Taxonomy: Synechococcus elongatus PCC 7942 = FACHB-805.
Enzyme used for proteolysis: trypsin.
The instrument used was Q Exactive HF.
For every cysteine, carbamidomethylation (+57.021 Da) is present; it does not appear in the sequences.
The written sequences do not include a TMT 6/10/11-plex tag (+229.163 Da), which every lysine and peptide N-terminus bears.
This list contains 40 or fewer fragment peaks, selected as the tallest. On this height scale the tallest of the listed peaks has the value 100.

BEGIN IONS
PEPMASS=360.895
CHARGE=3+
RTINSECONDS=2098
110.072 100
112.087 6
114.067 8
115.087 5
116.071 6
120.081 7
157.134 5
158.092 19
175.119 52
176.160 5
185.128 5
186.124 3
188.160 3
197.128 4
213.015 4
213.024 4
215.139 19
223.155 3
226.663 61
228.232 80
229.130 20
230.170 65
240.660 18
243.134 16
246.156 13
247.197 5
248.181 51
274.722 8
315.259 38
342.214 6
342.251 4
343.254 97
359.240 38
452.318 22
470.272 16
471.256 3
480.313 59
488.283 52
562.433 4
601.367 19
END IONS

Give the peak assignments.
- y1 +R, 175.119
- y2 +A, 246.156
- y3 +L, 359.240
- y4 +E, 488.283
- y5 +L, 601.367
- b1 +L, 343.254
- b2 +H, 480.313
- b2^2, 240.660
- y1-NH3, 158.092
- y2-NH3, 229.130
- y3-NH3, 342.214
- y4-H2O, 470.272
- y4-NH3, 471.256
- a1, 315.259
- a2, 452.318
- LA-CO internal, 157.134
- LA internal, 185.128
- LE-CO internal, 215.139
- LE internal, 243.134
- imm. H, 110.072
- imm. R-NH3, 112.087
- tag ion, 230.170

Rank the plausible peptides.
LHLELAR
Probability correct: 99%

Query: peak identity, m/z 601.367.
Assignment for m/z 601.367: y5, i.e. the last 5 residues (LELAR), charge 1+.

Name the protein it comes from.
Phycocyanobilin:ferredoxin oxidoreductase (pcyA, Q8KPS9), residues 71 to 77; it is shared, with other genes numbering 1.

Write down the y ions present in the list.
y1, y2, y3, y4 and y5.